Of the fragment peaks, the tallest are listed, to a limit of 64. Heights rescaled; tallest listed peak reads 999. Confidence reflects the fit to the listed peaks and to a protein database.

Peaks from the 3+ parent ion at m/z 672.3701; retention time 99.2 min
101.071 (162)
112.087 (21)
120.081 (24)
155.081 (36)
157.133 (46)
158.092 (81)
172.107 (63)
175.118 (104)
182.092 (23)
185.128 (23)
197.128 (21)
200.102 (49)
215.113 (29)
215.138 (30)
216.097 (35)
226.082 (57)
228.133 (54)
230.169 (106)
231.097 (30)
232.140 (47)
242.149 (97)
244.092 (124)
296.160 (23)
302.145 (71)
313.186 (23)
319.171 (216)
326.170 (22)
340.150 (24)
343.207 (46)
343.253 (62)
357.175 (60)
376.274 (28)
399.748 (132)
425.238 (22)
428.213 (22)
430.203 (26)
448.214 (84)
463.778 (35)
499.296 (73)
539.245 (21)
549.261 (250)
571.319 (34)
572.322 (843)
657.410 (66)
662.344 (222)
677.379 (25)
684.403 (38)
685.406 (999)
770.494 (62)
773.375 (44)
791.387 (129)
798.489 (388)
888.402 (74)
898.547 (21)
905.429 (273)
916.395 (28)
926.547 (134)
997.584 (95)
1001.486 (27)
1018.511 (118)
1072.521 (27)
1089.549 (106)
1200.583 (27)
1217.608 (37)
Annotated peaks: 101.071 [immonium Q], 112.087 [immonium R-NH3], 157.133 [internal-AL-CO], 158.092 [y1-NH3], 172.107 [internal-QA-CO], 175.118 [y1], 185.128 [internal-AL], 197.128 [internal-IT-H2O], 200.102 [internal-QA], 215.113 [y2-NH3], 215.138 [internal-IT], 216.097 [y4-NH3^2], 226.082 [internal-NE-H2O], 228.133 [internal-LN], 230.169 [intact tag], 231.097 [internal-TE], 232.140 [y2], 242.149 [internal-LQ], 244.092 [internal-NE], 302.145 [y3-NH3], 313.186 [internal-LQA], 319.171 [y3], 343.253 [b1], 357.175 [internal-LNE], 428.213 [internal-ALNE], 430.203 [y4-H2O], 448.214 [y4], 549.261 [y5], 572.322 [b4], 657.410 [a5], 662.344 [y6], 685.406 [b5], 770.494 [a6], 773.375 [y7-H2O], 791.387 [y7], 798.489 [b6], 888.402 [y8-NH3], 898.547 [a7], 905.429 [y8], 926.547 [b7], 997.584 [b8], 1001.486 [y9-NH3], 1018.511 [y9], 1072.521 [y10-NH3], 1089.549 [y10], 1200.583 [y11-NH3], 1217.608 [y11]
Plausible peptides:
1) [+229.1629]-LGGDLLQALNEITESGR (confidence 99%)
Modified residues: a TMT 6/10/11-plex tag on the N-terminus
Calculated mass: 2014.0898 Da
Precursor mass error: -0.6 ppm
Intensity explained: 90%
Cleavages seen: 14 of 16
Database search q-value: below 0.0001
Protein match: Integrin beta-2 (Itgb2, P11835)
Measured neutral mass: 2014.088 Da
Order not shown by the fragments: G2-D4

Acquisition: Organism of origin: Mus musculus. Digestion: trypsin. Instrument: Q Exactive Plus (fragmentation by HCD).